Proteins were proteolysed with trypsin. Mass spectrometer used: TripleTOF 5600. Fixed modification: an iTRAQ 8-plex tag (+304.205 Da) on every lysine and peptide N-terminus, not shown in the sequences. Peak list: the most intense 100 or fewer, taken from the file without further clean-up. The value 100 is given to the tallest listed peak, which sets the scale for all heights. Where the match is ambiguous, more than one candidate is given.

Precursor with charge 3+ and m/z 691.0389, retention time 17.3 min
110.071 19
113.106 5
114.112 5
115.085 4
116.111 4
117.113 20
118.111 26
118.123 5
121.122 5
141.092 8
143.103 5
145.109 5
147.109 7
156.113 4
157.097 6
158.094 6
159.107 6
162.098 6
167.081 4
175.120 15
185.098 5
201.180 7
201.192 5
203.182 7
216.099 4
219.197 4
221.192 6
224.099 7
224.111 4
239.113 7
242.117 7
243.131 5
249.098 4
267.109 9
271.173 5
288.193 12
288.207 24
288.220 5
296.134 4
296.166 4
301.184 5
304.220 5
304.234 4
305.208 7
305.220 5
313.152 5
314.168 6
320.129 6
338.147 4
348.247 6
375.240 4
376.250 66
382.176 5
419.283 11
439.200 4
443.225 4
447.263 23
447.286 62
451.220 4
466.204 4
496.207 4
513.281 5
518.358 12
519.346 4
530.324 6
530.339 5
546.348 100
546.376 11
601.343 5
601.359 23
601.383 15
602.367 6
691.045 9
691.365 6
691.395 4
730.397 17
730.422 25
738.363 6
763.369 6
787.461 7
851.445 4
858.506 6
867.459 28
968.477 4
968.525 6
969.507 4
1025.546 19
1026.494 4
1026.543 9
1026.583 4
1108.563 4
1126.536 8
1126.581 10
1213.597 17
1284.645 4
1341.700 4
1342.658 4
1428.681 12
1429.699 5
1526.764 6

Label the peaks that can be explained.
y1 +R 175.120 | y2 +L 288.207 | y4 +LE 530.324 | y5 +A 601.359 | y5²⁺ 301.184 | y6 +E 730.397 | y7 +H 867.459 | y8 +T 968.525 | y9 +G 1025.546 | y9²⁺ 513.281 | y10 +T 1126.581 | y11 +S 1213.597 | y12 +A 1284.645 | y14 +SG 1428.681 | y15²⁺ +P 763.369 | b1 +A 376.250 | b2 +A 447.286 | b3 +V 546.348 | b5 +PS 730.422 | b6 +G 787.461 | b7 +A 858.506 | b12 1341.700 | y1-NH3 158.094 | y2-NH3 271.173 | y10-H2O 1108.563 | a1 348.247 | a2 419.283 | a3 518.358 | precursor³⁺ 691.045 | int. SGA 216.099 | int. PSG-H2O 224.099 | int. TH 239.113 | int. PSG 242.117 | int. LE 243.131 | int. HE-H2O 249.098 | int. HE 267.109 | int. GTH 296.134 | int. PSGA 313.152 | int. EAL 314.168 | int. HEA-H2O 320.129 | int. HEA 338.147 | imm H 110.071 | whole tag 305.208 | reporter 113.106 | reporter 114.112 | reporter 116.111 | reporter 117.113 | reporter 118.111 | reporter 118.123 | reporter 121.122 | y5+i 602.367 | y9+i 1026.543 | y14+i 1429.699

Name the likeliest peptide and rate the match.
AAVPSGASTGTHEALELR, probability 0.99

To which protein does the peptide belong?
Enolase (eno, A0A097QRX4), residues 37 to 54.

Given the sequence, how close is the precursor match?
Error in ppm: -3.1 (calculated m/z 691.0410).